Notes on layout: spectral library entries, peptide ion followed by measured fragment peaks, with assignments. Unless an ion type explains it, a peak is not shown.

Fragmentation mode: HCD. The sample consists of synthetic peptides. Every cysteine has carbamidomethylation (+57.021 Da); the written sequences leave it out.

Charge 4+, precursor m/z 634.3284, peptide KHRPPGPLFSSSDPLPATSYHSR
918.443; 1000 y8+
900.431; 60 y8-H2O+
821.391; 198 y7+
808.932; 89 b15++
752.390; 114 b14++
750.357; 289 y6+
703.862; 615 b13++
695.355; 122 b13-NH3++
646.344; 60 b12++
637.347; 97 b12-H2O++
602.836; 57 b11++
593.831; 46 b11-H2O++
562.277; 71 y4+
559.316; 95 b10++
515.801; 121 b9++
462.272; 428 PPGPL internal
459.725; 264 y8++
442.266; 49 b8++
422.263; 84 b3+
399.211; 58 y3+
211.144; 95 PL internal
195.113; 56 PP internal
183.150; 148 PL-CO internal
175.119; 75 y1+
169.097; 128 PA internal
155.081; 53 PG internal
141.102; 129 PA-CO internal
136.076; 195 immonium Y
120.081; 113 immonium F
110.071; 241 immonium H
Reliability: 99%

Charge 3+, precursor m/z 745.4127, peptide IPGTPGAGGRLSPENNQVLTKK
1170.638; 16 y10+
1061.072; 126 y21++
1052.565; 27 y21-NH3++
1012.548; 268 y20++
1004.042; 50 y20-NH3++
1003.542; 34 y20-H2O++
984.036; 54 y19++
933.515; 1000 y18++
925.004; 118 y18-NH3++
924.507; 62 y18-H2O++
884.987; 118 y17++
873.446; 37 b18++
864.943; 17 b18-NH3++
856.478; 39 y16++
823.916; 20 b17++
820.958; 55 y15++
739.743; 86 p-NH3+++
739.410; 51 p-H2O+++
707.719; 264 y21+++
656.362; 47 y19+++
585.823; 15 y10++
489.339; 44 y4+
376.255; 55 y3+
369.213; 144 b4+
351.203; 41 b4-H2O+
341.217; 57 a4+
275.208; 48 y2+
268.166; 30 b3+
256.129; 281 PGT internal
238.118; 43 PGT-H2O internal
230.150; 52 TK internal
228.134; 37 QV internal
211.144; 49 b2+
183.149; 61 a2+
159.076; 15 GT internal
155.082; 127 PG internal
147.113; 39 y1+
129.102; 88 y1-H2O+
Reliability: 99%

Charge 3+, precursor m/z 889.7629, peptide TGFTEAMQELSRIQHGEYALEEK
1181.583; 135 y20++
1132.035; 62 b20++
1131.058; 89 y19++
1075.497; 92 y9+
1066.526; 150 y18++
1058.006; 58 y18-NH3++
1031.002; 142 y17++
965.490; 118 y16++
956.979; 54 y16-NH3++
938.442; 154 y8+
901.461; 83 y15++
836.928; 68 y14++
752.384; 106 y6+
589.318; 96 y5+
407.193; 76 b4+
405.200; 125 y3+
389.185; 119 b4-H2O+
387.187; 183 y3-H2O+
306.146; 210 b3+
302.135; 125 TEA internal
288.135; 114 b3-H2O+
276.156; 157 y2+
258.145; 217 y2-H2O+
249.123; 110 FT internal
231.115; 61 FT-H2O internal
231.096; 88 TE internal
221.127; 72 FT-CO internal
159.077; 134 b2+
147.113; 131 y1+
131.081; 72 a2+
130.086; 85 y1-NH3+
129.102; 158 y1-H2O+
120.081; 1000 immonium F
110.071; 102 immonium H
Reliability: 99%

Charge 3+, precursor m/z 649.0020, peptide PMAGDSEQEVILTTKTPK
1157.514; 79 b11+
1044.427; 227 b10+
1000.642; 113 y9+
945.360; 357 b9+
924.473; 448 y17++
901.572; 380 y8+
858.954; 1000 y16++
851.425; 62 b16++
849.944; 82 y16-H2O++
823.436; 251 y15++
816.317; 157 b8+
794.922; 59 y14++
788.487; 471 y7+
737.418; 99 y13++
688.255; 108 b7+
675.403; 370 y6+
642.996; 202 p-H2O+++
574.355; 104 y5+
500.824; 59 y9++
473.308; 70 y4+
472.186; 113 b5+
451.289; 70 y8++
394.746; 81 y7++
345.212; 171 y3+
300.138; 105 b3+
258.108; 59 EQ internal
244.165; 229 y2+
229.100; 284 b2+
215.139; 81 LT internal
201.106; 360 a2+
147.113; 135 y1+
129.102; 367 y1-H2O+
Reliability: 99%

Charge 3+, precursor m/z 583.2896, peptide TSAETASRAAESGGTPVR
1075.501; 22 b11+
946.458; 33 b10+
873.442; 21 y9+
823.907; 200 y17++
814.901; 55 y17-H2O++
802.404; 76 y8+
780.391; 1000 y16++
771.387; 136 y16-H2O++
744.873; 564 y15++
735.867; 89 y15-H2O++
680.351; 709 y14++
673.363; 137 y7+
671.347; 77 y14-H2O++
629.828; 311 y13++
594.309; 149 y12++
586.331; 121 y6+
577.287; 203 p-H2O+++
572.763; 19 b12-H2O++
550.796; 28 y11++
538.253; 54 b11++
529.310; 57 y5+
529.247; 19 b11-H2O++
490.213; 18 b5+
473.732; 27 b10++
472.289; 17 y4+
472.203; 19 b5-H2O+
464.729; 17 b10-H2O++
438.214; 45 b9++
402.696; 22 b8++
389.166; 67 b4+
371.240; 56 y3+
371.155; 24 b4-H2O+
361.171; 29 a4+
337.184; 21 y7++
328.180; 24 y7-H2O++
288.118; 17 SAE internal
260.123; 41 b3+
242.113; 156 b3-H2O+
201.087; 55 AE internal
189.087; 210 b2+
186.123; 15 y3++
175.119; 19 y1+
173.092; 26 TA internal
171.076; 91 b2-H2O+
161.092; 172 a2+
159.076; 24 SA internal
145.061; 15 SG internal
143.081; 35 AA internal
131.081; 15 SA-CO internal
Reliability: 99%